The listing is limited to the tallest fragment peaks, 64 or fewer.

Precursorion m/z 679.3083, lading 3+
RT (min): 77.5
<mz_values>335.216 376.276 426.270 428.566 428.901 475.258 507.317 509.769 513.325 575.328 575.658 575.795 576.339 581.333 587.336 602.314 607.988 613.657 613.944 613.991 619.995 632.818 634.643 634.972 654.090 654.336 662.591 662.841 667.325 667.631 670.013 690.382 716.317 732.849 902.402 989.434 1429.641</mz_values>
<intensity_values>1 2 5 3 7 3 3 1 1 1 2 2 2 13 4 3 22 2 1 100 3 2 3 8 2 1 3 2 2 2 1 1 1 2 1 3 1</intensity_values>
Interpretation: [+229.1629]-TLS[+79.9663]RS[+79.9663]LSNNS[+79.9663]MK[+229.1629]
Match probability: 0.45
Also possible: [+229.1629]-T[+79.9663]LSRS[+79.9663]LSNNS[+79.9663]MK[+229.1629] (confidence 0.40); another sequence or form (confidence 0.15)
Annotated peaks (top candidate): 376.28 y1; 507.32 y2; 902.40 y5; 989.43 y6; 576.34 y3-H3PO4; 690.38 y4-H3PO4; 513.33 b3-H3PO4; 335.22 b4-H3PO4 2+; 475.26 b6-H3PO4 2+; 575.80 b8-H3PO4 2+; 632.82 b9-H3PO4 2+; 716.32 b10-H3PO4 2+

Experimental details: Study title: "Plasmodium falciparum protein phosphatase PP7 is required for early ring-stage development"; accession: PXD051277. Source organism: Plasmodium falciparum 3D7. Sample conditions: strain: 3D7 DiCre PP7-HA:loxP; material: schizonts (saponin-lysed parasite pellet); medium: RPMI 1640 with Albumax II in human erythrocytes; extract: SMOAC phosphopeptide enrichment, basic reversed-phase fractionation; tmt channels: vehicle (DMSO) vs rapamycin-induced PP7 disruption, 5 each; fraction: fraction 4. The proteins were cleaved with trypsin. Instrument: Orbitrap Eclipse; fragmentation: CID.